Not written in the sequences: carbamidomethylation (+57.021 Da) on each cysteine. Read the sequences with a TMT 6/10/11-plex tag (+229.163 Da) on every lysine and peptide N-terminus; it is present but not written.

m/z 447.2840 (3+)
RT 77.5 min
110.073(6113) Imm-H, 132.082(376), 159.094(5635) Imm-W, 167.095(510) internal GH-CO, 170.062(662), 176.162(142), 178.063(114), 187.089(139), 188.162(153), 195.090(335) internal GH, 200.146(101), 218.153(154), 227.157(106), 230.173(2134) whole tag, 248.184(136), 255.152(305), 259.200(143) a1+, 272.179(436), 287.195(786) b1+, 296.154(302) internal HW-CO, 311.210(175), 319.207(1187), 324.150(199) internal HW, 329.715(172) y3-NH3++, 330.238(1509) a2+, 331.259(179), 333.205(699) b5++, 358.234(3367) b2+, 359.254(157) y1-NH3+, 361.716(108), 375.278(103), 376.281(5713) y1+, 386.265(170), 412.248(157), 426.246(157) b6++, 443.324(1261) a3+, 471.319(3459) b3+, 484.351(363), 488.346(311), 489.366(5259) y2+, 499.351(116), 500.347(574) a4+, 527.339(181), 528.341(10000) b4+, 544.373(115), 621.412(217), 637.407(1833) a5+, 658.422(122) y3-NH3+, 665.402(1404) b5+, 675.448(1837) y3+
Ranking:
1. GALGHWIK (60%)
2. GALGHWLK (40%)

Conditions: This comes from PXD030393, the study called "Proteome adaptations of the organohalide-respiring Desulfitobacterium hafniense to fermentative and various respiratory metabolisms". Sample species: Desulfitobacterium hafniense DCB-2. The sample: strain: DCB-2; material: cells; extract: OFF-Gel peptide fraction; fraction: 12. Cleaved with trypsin. Peptides were fragmented with HCD and the spectra were recorded on Orbitrap Fusion Lumos.